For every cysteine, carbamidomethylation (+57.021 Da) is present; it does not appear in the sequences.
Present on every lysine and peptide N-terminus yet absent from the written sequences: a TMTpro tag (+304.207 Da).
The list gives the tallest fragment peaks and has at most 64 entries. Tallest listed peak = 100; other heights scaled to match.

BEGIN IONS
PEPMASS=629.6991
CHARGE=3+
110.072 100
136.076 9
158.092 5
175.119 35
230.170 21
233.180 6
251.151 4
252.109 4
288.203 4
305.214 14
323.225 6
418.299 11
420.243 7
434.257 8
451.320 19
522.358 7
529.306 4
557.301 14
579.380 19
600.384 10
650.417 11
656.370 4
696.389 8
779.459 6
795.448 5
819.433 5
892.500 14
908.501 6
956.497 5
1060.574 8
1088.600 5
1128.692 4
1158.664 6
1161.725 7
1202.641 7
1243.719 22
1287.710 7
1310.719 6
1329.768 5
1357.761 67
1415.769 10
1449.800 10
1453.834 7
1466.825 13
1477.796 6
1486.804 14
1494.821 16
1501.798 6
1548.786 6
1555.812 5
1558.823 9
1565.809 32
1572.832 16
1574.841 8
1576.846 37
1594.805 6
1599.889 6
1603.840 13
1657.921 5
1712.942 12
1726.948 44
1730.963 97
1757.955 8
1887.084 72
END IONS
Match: EYEKEQALIR
How sure: probable
Elemental formula: C72[13C]14H141N17[15N]4O25
Calculated monoisotopic mass: 1886.0759 Da
Precursor mass error: -0.2 ppm
Matched intensity: 22%
Bonds covered: 8 of 9
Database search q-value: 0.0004
Source protein: Titin (TTN, A0A9F5I8Y1)
Residues: 1214-1223
Taxon: Python bivittatus
Order not fixed by the main ion series: Y2-E3
Peak assignments:
m/z 175.119: y1
m/z 288.203: y2
m/z 600.384: y5
m/z 1161.725: y7
m/z 1453.834: y9
m/z 434.257: b1
m/z 1158.664: b4
m/z 1287.710: b5
m/z 1415.769: b6
m/z 1486.804: b7
m/z 1599.889: b8
m/z 158.092: y1-NH3
m/z 1887.084: prec
m/z 136.076: Imm-Y
m/z 305.214: cleaved tag

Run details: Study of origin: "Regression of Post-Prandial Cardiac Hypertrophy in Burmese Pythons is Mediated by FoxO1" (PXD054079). Sample source (organism): Python bivittatus. Peptides were produced with trypsin as the protease. Spectra from Q Exactive HF-X. Where isotope peaks gave a fragment's charge, it was converted to its singly charged m/z.